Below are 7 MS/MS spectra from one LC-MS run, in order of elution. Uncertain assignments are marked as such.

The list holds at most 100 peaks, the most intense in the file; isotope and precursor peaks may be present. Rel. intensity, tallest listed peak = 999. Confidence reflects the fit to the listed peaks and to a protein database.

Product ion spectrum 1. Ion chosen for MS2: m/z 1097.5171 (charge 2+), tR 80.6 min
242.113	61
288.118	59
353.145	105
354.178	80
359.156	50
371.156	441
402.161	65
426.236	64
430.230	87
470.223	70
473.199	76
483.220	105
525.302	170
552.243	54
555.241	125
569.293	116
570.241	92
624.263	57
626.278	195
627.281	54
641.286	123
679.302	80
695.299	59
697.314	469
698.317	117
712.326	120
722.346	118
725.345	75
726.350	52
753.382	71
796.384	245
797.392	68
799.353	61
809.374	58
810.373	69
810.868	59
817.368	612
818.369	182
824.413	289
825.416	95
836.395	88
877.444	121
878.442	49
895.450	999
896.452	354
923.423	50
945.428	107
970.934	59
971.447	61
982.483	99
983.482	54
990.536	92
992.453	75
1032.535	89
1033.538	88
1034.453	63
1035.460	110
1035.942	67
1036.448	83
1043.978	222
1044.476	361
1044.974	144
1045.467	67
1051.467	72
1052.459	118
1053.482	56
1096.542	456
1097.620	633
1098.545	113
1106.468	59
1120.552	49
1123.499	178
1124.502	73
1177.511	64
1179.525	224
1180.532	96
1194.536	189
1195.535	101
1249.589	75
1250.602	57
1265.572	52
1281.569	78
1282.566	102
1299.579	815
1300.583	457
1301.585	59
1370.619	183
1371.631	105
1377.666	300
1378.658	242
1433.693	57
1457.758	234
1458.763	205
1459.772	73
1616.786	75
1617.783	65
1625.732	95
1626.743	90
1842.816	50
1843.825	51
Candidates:
  VVPGSEP[Oxidation]AAAPQEQPAANSEAAS (30%)
  VVP[Oxidation]GSEPAAAPQEQPAANSEAAS (5%)
The fragments leave the site open.
Neutral mass: 2193.020 Da
Peak assignments for the leading candidate: 895.45 [b(10)], 1299.58 [y(13)], 817.37 [y(9)], 1300.58 [y(13) iso1], 371.16 [int(PGSE)], 896.45 [b(10) iso1], 1377.67 [b(14)], 824.41 [b(9)], 1378.66 [b(14) iso1], 1370.62 [y(14)], 818.37 [y(9) iso1], 555.24 [int(PGSEP[Oxidation]A)], 877.44 [b(10)-H2O], 569.29 [b(6)], 945.43 [y(10)], 483.22 [int(PQEQ)], 1371.63 [y(14) iso1], 1282.57 [y(13)-NH3], 1625.73 [y(17)], 825.42 [b(9) iso1], 1626.74 [y(17) iso1], 354.18 [int(PAAN)], 1281.57 [y(13)-H2O], 1616.79 [b(17)], 1249.59 [b(13)], 753.38 [b(8)], 1617.78 [b(17) iso1], 402.16 [int(ANSE)], 799.35 [y(9)-H2O], 242.11 [int(PGS)], 288.12 [int(SEA)], 1301.59 [y(13) iso2], 1250.60 [b(13) iso1], 359.16 [y(4)-H2O], 878.44 [b(10)-H2O iso1], 1120.55 [b(12)]

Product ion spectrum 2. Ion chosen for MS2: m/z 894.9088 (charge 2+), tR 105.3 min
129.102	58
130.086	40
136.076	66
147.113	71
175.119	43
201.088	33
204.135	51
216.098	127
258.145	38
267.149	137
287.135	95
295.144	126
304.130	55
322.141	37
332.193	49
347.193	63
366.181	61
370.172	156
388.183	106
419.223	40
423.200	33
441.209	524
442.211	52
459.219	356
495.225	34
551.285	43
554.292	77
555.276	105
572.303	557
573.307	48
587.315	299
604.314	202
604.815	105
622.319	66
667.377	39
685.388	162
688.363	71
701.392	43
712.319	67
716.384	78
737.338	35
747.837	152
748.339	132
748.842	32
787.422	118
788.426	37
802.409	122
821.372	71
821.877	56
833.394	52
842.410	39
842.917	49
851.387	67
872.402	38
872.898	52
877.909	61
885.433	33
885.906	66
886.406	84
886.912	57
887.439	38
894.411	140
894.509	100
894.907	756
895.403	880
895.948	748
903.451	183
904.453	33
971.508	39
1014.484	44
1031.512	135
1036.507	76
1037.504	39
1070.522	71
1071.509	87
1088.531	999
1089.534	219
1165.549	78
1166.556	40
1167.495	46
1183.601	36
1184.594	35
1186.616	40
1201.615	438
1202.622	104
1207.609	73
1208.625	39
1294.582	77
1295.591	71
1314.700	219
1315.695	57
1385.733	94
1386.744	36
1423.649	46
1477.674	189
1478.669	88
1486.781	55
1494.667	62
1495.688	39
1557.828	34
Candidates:
  FFAEEEK[Carbamidomethyl]NDAGFAEK (70%)
Neutral mass: 1787.803 Da
Peak assignments: 895.40 [p++ iso1], 894.91 [p++], 604.31 [y(6)-H2O], 747.84 [y(13)++], 267.15 [a(2)], 748.34 [y(13)++ iso1], 295.14 [b(2)], 886.41 [p-H2O++ iso1], 1165.55 [y(10)], 1294.58 [y(11)], 1036.51 [y(9)], 821.37 [y(14)++], 147.11 [y(1)], 1295.59 [y(11) iso1], 851.39 [y(8)], 712.32 [y(12)++], 622.32 [y(6)], 885.91 [p-H2O++], 347.19 [y(3)], 1494.67 [y(13)], 366.18 [b(3)], 129.10 [y(1)-H2O], 886.91 [p-H2O++ iso2], 821.88 [y(14)++ iso1], 1423.65 [y(12)], 1167.50 [b(9)], 551.29 [y(5)], 1166.56 [y(10) iso1], 130.09 [y(1)-NH3], 1037.50 [y(9) iso1], 258.15 [y(2)-H2O], 737.34 [y(7)], 495.23 [b(4)], 748.84 [y(13)++ iso2]

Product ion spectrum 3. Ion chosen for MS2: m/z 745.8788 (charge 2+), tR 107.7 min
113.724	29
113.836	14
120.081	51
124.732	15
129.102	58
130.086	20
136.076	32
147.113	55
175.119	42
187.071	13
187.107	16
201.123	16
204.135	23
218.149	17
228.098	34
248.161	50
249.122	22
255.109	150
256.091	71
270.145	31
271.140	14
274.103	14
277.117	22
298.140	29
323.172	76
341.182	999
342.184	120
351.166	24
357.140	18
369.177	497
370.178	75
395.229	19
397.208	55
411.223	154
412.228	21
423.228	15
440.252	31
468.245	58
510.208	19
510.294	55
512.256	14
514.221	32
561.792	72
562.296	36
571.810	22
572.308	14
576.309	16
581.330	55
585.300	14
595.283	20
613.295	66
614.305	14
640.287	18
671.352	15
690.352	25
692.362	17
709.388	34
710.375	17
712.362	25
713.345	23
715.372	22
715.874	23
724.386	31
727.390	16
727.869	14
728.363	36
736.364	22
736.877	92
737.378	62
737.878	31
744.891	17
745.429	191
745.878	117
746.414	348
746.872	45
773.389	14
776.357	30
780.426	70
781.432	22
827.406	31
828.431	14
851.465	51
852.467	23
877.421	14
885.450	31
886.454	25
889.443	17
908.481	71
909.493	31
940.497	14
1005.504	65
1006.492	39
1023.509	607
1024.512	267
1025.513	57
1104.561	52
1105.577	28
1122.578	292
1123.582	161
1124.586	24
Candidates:
  ADSLVN[Ammonia-loss]GAAQAVYTK (75%)
Neutral mass: 1489.743 Da
Peak assignments: 369.18 [b(4)-H2O], 411.22 [y(3)], 745.88 [p++], 736.88 [p-H2O++], 370.18 [b(4)-H2O iso1], 908.48 [y(9)], 256.09 [b(3)-H2O], 780.43 [y(7)], 1005.50 [y(10)], 737.38 [p-H2O++ iso1], 129.10 [y(1)-H2O], 468.25 [b(5)-H2O], 581.33 [y(5)], 510.29 [y(4)], 397.21 [int(SLVN[Ammonia-loss])], 147.11 [y(1)], 1104.56 [y(11)], 851.47 [y(8)], 248.16 [y(2)], 709.39 [y(6)], 136.08 [Imm-Y], 737.88 [p-H2O++ iso2], 852.47 [y(8) iso1], 781.43 [y(7) iso1], 412.23 [y(3) iso1], 130.09 [y(1)-NH3], 640.29 [b(7)], 692.36 [y(6)-NH3], 274.10 [b(3)], 271.14 [int(AAQ)], 187.07 [b(2)]

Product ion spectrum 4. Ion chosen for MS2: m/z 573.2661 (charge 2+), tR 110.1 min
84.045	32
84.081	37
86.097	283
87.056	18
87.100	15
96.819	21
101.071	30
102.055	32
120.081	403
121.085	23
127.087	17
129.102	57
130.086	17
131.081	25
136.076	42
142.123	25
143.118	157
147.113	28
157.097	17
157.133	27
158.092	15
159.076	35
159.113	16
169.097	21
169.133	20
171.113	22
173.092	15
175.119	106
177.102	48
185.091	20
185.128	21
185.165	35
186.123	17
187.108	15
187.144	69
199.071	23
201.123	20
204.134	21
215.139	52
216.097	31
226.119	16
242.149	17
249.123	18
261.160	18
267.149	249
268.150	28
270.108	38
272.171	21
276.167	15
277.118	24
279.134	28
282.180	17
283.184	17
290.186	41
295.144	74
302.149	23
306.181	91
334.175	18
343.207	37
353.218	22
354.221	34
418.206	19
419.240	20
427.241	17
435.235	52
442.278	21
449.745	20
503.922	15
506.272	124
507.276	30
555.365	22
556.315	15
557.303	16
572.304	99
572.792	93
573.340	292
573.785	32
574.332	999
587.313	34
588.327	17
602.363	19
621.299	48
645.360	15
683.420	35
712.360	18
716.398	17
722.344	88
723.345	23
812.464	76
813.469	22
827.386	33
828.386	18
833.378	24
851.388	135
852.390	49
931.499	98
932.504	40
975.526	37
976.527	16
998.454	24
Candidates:
  FFETN[Deamidated]APYR (99%)
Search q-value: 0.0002
Neutral mass: 1144.518 Da
Peak assignments: 120.08 [Imm-F], 267.15 [a(2)], 851.39 [y(7)], 506.27 [y(4)], 175.12 [y(1)], 722.34 [y(6)], 295.14 [b(2)], 435.24 [y(3)], 852.39 [y(7) iso1], 621.30 [y(5)], 136.08 [Imm-Y], 102.06 [Imm-E], 84.05 [Imm-E-H2O], 507.28 [y(4) iso1], 268.15 [a(2) iso1], 833.38 [y(7)-H2O], 998.45 [y(8)], 121.09 [Imm-F iso1], 723.35 [y(6) iso1], 418.21 [y(3)-NH3], 158.09 [y(1)-NH3]

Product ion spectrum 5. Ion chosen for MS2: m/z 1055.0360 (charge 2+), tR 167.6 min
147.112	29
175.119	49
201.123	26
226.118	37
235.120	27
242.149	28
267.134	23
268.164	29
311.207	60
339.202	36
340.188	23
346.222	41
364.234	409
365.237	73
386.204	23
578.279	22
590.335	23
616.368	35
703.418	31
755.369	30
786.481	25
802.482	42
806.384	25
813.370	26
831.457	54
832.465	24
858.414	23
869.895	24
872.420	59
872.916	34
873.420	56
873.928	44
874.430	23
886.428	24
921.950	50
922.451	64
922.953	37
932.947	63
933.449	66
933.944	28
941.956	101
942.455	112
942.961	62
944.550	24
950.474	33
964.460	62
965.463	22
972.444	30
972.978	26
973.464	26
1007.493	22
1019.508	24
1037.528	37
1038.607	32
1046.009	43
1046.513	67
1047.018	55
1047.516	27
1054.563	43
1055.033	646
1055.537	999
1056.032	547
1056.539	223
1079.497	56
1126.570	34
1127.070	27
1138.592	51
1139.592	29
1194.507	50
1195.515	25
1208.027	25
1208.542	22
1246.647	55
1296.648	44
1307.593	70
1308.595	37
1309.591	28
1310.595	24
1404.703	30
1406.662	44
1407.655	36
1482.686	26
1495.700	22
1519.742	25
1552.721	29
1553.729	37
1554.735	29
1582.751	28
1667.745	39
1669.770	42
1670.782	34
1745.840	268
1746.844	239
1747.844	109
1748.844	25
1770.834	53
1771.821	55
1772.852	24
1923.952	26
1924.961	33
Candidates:
  LLHPELVIDDASSLSDT[Formyl]QK (50%)
  LLHPELVIDDASSLS[Formyl]DTQK (15%)
  LLHPELVIDDASS[Formyl]LSDTQK (15%)
The fragments leave the site open.
Neutral mass: 2108.057 Da
Peak assignments for the leading candidate: 1055.54 [p++ iso1], 1055.03 [p++], 1056.03 [p++ iso2], 364.23 [b(3)], 1745.84 [y(16)], 1746.84 [y(16) iso1], 1056.54 [p++ iso3], 942.46 [y(17)++ iso1], 1747.84 [y(16) iso2], 941.96 [y(17)++], 365.24 [b(3) iso1], 1307.59 [y(12)], 1046.51 [p-NH3++], 933.45 [y(17)-H2O++ iso1], 932.95 [y(17)-H2O++], 942.96 [y(17)++ iso2], 964.46 [y(9)], 1079.50 [y(10)], 1047.02 [p-NH3++ iso1], 1194.51 [y(11)], 1406.66 [y(13)], 802.48 [b(7)], 346.22 [b(3)-H2O], 1308.60 [y(12) iso1], 1407.66 [y(13) iso1], 703.42 [b(6)], 147.11 [y(1)], 1309.59 [y(12) iso2], 933.94 [y(17)-H2O++ iso2], 235.12 [int(HP)], 1047.52 [p-NH3++ iso2], 201.12 [int(SL)], 972.98 [b(18)-H2O++], 973.46 [b(18)-NH3++], 1748.84 [y(16) iso3], 1519.74 [y(14)], 1195.52 [y(11) iso1], 806.38 [y(7)], 1310.60 [y(12) iso3], 590.34 [b(5)], 386.20 [y(3)-H2O], 340.19 [int(PEL)], 965.46 [y(9) iso1]

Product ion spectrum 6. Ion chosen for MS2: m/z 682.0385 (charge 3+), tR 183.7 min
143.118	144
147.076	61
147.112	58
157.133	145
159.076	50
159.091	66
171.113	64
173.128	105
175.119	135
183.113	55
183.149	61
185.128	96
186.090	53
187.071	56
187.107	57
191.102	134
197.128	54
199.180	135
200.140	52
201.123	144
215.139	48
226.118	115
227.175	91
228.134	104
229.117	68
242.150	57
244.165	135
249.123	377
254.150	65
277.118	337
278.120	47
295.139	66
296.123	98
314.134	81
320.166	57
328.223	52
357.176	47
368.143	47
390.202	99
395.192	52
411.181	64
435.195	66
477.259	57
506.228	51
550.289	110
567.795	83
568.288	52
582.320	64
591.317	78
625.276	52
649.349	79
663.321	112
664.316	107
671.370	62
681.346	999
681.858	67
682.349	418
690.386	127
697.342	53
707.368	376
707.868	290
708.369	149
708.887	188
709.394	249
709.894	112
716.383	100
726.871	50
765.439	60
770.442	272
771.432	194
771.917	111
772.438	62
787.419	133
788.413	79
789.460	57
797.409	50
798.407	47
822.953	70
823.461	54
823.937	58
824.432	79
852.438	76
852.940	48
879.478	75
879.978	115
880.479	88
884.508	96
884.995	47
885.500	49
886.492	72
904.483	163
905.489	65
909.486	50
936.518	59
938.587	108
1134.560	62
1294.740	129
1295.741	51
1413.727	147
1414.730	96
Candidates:
  FELIKPPTDVDVVM[Dioxidation]IAPK (90%)
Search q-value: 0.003
Neutral mass: 2043.094 Da
Peak assignments: 249.12 [a(2)], 707.37 [y(13)++], 277.12 [b(2)], 707.87 [y(13)++ iso1], 904.48 [y(8)], 708.37 [y(13)++ iso2], 1413.73 [y(13)], 244.17 [y(2)], 690.39 [y(6)], 390.20 [b(3)], 296.12 [int(PTD-H2O)], 1414.73 [y(13) iso1], 314.13 [int(PTD)], 591.32 [y(5)], 905.49 [y(8) iso1], 147.11 [y(1)], 789.46 [y(7)], 278.12 [b(2) iso1]

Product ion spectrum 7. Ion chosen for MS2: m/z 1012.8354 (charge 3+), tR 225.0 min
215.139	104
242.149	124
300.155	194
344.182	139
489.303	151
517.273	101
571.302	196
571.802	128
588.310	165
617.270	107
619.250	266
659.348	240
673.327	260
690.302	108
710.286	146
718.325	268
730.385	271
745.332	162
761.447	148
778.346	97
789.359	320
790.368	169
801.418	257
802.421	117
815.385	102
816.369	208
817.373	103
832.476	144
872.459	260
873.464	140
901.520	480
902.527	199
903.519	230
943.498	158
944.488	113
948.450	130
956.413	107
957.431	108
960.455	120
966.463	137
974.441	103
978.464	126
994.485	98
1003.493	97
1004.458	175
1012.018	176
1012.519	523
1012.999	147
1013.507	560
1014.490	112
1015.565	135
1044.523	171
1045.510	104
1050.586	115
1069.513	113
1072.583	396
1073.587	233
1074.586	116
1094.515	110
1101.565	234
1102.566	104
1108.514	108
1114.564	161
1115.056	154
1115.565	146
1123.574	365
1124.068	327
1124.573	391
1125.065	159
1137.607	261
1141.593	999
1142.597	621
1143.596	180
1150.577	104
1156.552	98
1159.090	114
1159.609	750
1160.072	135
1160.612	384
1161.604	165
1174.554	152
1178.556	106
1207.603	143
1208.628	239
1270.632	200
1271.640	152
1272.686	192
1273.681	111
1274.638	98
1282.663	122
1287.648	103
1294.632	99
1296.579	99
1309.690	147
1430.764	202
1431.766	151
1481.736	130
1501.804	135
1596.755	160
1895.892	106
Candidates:
  ADIMGMVAPAGPMYQAGTLSGNPLAMTAGIK picked at isotope +2 (99%)
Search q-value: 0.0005
Neutral mass: 3035.484 Da (M+2 peak)
Peak assignments: 1141.59 [y(12)-H2O], 1159.61 [y(12)], 1142.60 [y(12)-H2O iso1], 901.52 [y(9)], 1072.58 [y(11)], 1124.57 [y(23)++ iso2], 1160.61 [y(12) iso1], 1123.57 [y(23)++], 1124.07 [y(23)++ iso1], 789.36 [b(8)], 718.33 [b(7)], 619.25 [b(6)], 1208.63 [y(25)++], 1073.59 [y(11) iso1], 1430.76 [y(15)], 902.53 [y(9) iso1], 571.30 [y(12)-H2O++], 300.16 [b(3)], 1272.69 [y(13)], 1143.60 [y(12)-H2O iso2], 790.37 [b(8) iso1], 1114.56 [y(23)-H2O++], 1125.07 [y(23)++ iso3], 1431.77 [y(15) iso1], 489.30 [y(5)], 1015.57 [y(10)], 1501.80 [y(16)], 571.80 [y(12)-H2O++ iso1], 242.15 [int(AGI)], 1074.59 [y(11) iso2], 1159.09 [y(24)++], 1014.49 [b(11)], 1273.68 [y(13) iso1], 617.27 [int(PAGPMY)], 1150.58 [y(24)-NH3++]

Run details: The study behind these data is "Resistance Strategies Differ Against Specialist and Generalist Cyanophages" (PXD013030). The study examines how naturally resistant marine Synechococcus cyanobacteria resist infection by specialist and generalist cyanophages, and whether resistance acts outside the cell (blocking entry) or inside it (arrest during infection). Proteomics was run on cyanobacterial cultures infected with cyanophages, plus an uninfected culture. Recorded for this sample: organism: Synechococcus; treatment: uninfected. Cleavage enzyme: trypsin. The mass spectrometer used was Q Exactive, with HCD as the fragmentation method.